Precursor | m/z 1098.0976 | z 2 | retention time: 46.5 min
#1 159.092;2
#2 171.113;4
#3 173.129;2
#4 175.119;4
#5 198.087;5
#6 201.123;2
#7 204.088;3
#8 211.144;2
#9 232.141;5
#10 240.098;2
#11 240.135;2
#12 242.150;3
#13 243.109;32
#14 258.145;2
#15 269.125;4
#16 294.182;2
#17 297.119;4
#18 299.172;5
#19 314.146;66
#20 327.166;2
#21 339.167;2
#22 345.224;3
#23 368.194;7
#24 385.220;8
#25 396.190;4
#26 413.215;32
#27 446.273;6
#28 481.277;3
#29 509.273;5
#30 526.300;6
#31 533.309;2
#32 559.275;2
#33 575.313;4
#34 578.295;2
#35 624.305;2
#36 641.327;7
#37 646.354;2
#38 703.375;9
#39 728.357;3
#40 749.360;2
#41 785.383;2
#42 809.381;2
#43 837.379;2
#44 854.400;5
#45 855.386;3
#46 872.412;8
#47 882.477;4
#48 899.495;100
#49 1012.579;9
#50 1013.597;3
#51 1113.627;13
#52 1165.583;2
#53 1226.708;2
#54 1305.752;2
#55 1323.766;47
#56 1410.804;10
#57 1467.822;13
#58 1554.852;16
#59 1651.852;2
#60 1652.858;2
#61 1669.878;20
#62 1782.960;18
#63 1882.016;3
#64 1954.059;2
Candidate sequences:
1) [Carbamidomethyl]-GQAVLDSGSPITIPVGAETLGR, uncertain, 60%
2) another sequence or form, uncertain, 40%
Peak annotations:
175.119	y1
232.141	y2
345.224	y3
446.273	y4
575.313	y5
646.354	y6
703.375	y7
899.495	y9
1012.579	y10
1113.627	y11
1226.708	y12
1323.766	y13
1410.804	y14
1467.822	y15
1554.852	y16
1669.878	y17
1782.960	y18
1882.016	y19
243.109	b2
314.146	b3
413.215	b4
526.300	b5
641.327	b6
728.357	b7
785.383	b8
872.412	b9
882.477	y9-NH3
1305.752	y13-H2O
1652.858	y17-NH3
297.119	b3-NH3
396.190	b4-NH3
509.273	b5-NH3
624.305	b6-NH3
854.400	b9-H2O
855.386	b9-NH3
1165.583	b12-H2O
385.220	a4
171.113	internal AV
211.144	internal PI
299.172	internal QAV

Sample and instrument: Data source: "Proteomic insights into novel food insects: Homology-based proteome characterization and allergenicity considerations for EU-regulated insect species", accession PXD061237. Experimental condition: material: dried whole insect powder. Enzymatic digestion was performed using trypsin. The instrument used was Q Exactive HF.